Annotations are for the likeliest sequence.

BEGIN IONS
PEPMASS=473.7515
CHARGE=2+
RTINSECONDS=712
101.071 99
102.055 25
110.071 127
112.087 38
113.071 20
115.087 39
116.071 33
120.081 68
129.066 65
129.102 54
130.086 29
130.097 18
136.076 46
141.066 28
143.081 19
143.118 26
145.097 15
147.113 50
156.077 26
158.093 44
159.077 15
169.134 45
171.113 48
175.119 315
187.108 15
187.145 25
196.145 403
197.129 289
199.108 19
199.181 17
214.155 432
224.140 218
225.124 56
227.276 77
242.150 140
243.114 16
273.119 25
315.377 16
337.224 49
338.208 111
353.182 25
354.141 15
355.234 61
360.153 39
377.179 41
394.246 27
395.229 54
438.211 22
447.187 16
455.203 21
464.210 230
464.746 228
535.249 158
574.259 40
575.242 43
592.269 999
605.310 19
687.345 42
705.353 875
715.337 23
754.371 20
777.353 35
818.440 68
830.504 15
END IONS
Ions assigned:
y1: 175.119
y3: 377.179
y4: 464.210
y5: 535.249
y6: 592.269
y7: 705.353
y7^2+: 353.182
y8: 818.440
b2: 242.150
b3: 355.234
y1-NH3: 158.093
y2-NH3: 273.119
y3-NH3: 360.153
y4-NH3: 447.187
y6-H2O: 574.259
y6-NH3: 575.242
y7-H2O: 687.345
b2-H2O: 224.140
b2-NH3: 225.124
b3-H2O: 337.224
b3-NH3: 338.208
b4-H2O: 394.246
b4-NH3: 395.229
b8-H2O: 754.371
a1: 101.071
a2: 214.155
parent-H2O^2+: 464.746
int. GA: 129.066
int. AS-H2O: 141.066
int. LG-CO: 143.118
int. AS: 159.077
int. LG: 171.113
imm R-NH3: 112.087
Assignment: QLLGASSDR [99%]
PTMs: none
Calculated mass: 945.4880 Da
Error: +0.5 ppm
Intensity explained: 74%
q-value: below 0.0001
Order taken from the database: S7-D8

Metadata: The digestion used trypsin. Fragmentation = HCD.